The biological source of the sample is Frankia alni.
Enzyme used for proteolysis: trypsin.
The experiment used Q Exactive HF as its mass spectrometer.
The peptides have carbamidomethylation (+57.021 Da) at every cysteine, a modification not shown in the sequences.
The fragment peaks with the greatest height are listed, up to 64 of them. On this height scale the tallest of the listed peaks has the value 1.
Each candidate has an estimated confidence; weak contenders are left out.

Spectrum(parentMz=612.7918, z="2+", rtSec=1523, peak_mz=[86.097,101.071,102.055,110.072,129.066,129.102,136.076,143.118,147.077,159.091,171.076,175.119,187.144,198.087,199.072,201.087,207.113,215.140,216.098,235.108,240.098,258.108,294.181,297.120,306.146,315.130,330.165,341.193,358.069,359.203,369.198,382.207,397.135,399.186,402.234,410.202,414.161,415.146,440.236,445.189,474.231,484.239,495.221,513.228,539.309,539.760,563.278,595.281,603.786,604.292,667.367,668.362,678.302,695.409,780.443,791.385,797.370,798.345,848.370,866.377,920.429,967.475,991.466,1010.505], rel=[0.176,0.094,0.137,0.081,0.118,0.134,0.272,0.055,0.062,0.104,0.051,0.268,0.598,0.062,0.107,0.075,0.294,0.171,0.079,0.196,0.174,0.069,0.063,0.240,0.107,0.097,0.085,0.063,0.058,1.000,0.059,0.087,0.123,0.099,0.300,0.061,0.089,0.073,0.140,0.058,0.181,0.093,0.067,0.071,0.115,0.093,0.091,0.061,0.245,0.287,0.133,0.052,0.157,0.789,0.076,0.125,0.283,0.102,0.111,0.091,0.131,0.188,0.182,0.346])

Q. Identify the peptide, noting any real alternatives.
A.
1. EQGLWHDPSR (high)

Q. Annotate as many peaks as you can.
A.
- 86.097: imm(L/I)
- 101.071: imm(Q)
- 102.055: a1
- 110.072: imm(H)
- 159.091: imm(W)
- 175.119: y1
- 240.098: b2-18
- 258.108: b2
- 297.120: b3-18
- 306.146: y5^2
- 315.130: b3
- 341.193: y3-18
- 359.203: y3
- 399.186: y6^2
- 410.202: b4-18
- 474.231: y4
- 484.239: y8^2
- 539.760: y9-17^2
- 603.786: parent-18^2
- 604.292: parent-18^2 iso1
- 797.370: y6
- 848.370: b7-18
- 866.377: b7
- 967.475: y8